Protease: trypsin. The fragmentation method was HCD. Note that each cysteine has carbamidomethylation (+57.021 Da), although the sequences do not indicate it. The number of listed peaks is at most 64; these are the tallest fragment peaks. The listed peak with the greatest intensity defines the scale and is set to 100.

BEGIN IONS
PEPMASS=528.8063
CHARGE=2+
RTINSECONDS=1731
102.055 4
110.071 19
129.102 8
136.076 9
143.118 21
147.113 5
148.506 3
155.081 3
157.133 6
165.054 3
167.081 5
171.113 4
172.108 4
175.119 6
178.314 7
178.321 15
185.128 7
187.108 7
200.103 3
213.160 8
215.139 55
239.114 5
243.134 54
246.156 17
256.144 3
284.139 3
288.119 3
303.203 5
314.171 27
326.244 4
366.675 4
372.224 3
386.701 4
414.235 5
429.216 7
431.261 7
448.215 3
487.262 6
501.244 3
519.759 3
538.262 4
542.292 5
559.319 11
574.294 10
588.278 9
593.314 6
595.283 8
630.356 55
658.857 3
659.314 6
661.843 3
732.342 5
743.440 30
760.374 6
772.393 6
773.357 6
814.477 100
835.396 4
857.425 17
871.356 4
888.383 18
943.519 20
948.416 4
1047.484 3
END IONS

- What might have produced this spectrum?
  LEALAQQGVK
Match confidence: secure

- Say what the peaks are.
  814.48 [y8+]; 215.14 [a2+]; 630.36 [y6+]; 243.13 [b2+]; 743.44 [y7+]; 314.17 [b3+]; 943.52 [y9+]; 559.32 [y5+]; 129.10 [y1-H2O+]; 185.13 [AL internal]; 431.26 [y4+]; 157.13 [AL-CO internal]; 303.20 [y3+]; 542.29 [y5-NH3+]; 147.11 [y1+]; 414.24 [y4-NH3+]; 102.06 [imm E]; 172.11 [AQ-CO internal]; 200.10 [AQ internal]; 372.22 [y7++]
Likely co-fragmented peptide: GIDNASYYR, 2+, precursor 529.75. Ions: 171.11 [b2+]; 175.12 [y1+]; 501.24 [y3+]; 588.28 [y4+]; 659.31 [y5+]; 773.36 [y6+]; 888.38 [y7+]